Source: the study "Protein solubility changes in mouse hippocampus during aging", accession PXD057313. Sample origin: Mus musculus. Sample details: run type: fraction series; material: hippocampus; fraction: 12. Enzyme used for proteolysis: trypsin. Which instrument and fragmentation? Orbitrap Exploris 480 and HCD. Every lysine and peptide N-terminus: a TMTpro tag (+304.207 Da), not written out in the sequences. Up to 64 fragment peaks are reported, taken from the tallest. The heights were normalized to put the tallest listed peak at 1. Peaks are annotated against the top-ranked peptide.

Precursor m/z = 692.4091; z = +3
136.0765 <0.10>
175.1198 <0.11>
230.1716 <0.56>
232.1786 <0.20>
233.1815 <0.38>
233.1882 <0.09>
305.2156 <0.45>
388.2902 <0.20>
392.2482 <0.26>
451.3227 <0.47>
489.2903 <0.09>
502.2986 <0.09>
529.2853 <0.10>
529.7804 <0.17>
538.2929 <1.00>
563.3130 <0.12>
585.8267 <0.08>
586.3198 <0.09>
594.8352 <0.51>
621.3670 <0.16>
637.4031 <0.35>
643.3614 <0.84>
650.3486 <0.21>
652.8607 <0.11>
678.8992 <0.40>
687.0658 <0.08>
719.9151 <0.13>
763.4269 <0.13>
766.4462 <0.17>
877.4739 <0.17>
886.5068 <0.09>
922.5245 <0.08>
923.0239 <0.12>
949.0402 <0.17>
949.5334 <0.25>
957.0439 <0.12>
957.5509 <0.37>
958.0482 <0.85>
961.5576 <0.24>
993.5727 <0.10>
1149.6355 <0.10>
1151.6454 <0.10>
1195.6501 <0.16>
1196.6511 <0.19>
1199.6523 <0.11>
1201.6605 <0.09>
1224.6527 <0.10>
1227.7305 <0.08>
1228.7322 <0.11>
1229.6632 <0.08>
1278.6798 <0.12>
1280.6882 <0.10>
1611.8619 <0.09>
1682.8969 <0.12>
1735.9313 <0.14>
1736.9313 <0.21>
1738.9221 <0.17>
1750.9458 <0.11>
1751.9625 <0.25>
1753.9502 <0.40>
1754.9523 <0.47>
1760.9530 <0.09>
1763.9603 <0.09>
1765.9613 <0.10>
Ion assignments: 451.3227 is y1, 637.4031 is y2, 766.4462 is y3, 392.2482 is b1, 563.3130 is b3, 650.3486 is b4, 763.4269 is b5, 877.4739 is b6, 719.9151 is b8++, 305.2156 is whole tag
Peptide candidates:
* SGNSLNKEWK (confidence 90%)
PTMs: only the fixed ones; Theoretical neutral mass: 2074.1993 Da; Precursor mass error: +3.0 ppm; Bond coverage: 8 of 9; Precursor neutral mass: 2074.205 Da